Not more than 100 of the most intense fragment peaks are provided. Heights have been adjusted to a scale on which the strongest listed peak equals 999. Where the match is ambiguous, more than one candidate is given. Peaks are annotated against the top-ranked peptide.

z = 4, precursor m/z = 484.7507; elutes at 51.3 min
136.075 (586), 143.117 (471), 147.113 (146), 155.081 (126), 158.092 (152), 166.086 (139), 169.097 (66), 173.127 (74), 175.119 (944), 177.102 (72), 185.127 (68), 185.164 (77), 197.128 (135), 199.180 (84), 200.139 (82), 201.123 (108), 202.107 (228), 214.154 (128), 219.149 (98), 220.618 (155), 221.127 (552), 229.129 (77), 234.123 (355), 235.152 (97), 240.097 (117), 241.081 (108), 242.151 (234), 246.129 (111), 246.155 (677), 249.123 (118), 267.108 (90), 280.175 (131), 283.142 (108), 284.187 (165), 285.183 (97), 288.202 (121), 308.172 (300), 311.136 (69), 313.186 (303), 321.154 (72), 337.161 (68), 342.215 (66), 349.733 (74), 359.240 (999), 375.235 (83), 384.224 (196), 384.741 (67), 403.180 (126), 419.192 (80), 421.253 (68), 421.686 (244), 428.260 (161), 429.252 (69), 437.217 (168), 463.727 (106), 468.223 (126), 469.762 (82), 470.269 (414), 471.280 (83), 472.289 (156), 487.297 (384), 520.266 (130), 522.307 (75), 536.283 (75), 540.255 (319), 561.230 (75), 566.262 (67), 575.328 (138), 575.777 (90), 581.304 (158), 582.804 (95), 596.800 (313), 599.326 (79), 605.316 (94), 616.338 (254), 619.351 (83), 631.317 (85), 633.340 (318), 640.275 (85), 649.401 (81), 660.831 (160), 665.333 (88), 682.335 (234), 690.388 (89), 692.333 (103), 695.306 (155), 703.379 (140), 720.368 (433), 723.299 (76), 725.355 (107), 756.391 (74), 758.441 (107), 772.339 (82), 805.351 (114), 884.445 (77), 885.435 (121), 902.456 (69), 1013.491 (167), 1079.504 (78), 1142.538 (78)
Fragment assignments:
* 175.119 = y1 +R
* 246.155 = y2 +A
* 359.240 = y3 +L
* 487.297 = y4 +Q
* 616.338 = y5 +E
* 429.252 = y7(2+) +LQ
* 308.172 = b2 +[Carbamidomethyl]-IH
* 437.217 = b3 +E
* 566.262 = b4 +E
* 695.306 = b5 +E
* 1079.504 = b8 +VRE
* 540.255 = b8(2+)
* 596.800 = b9(2+) +L
* 660.831 = b10(2+) +Q
* 725.355 = b11(2+) +E
* 158.092 = y1-NH3
* 229.129 = y2-NH3
* 342.215 = y3-NH3
* 470.269 = y4-NH3
* 599.326 = y5-NH3
* 143.117 = a1
* 280.175 = a2
* 313.186 = QLA internal
What it could be:
- [Carbamidomethyl]-IHEEEVRELQEQLAR 65%
- IH[Carbamidomethyl]EEEVRELQEQLAR 5%
Too few site-determining ions to place the modification firmly.
Neutral mass: 1934.974 Da

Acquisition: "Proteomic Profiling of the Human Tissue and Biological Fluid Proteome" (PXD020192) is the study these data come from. Organism of origin: Homo sapiens. Recorded for this sample: material: medulla oblongata; clinical group: normal. Protease: trypsin. MS2 spectra: HCD, acquired on Q Exactive HF.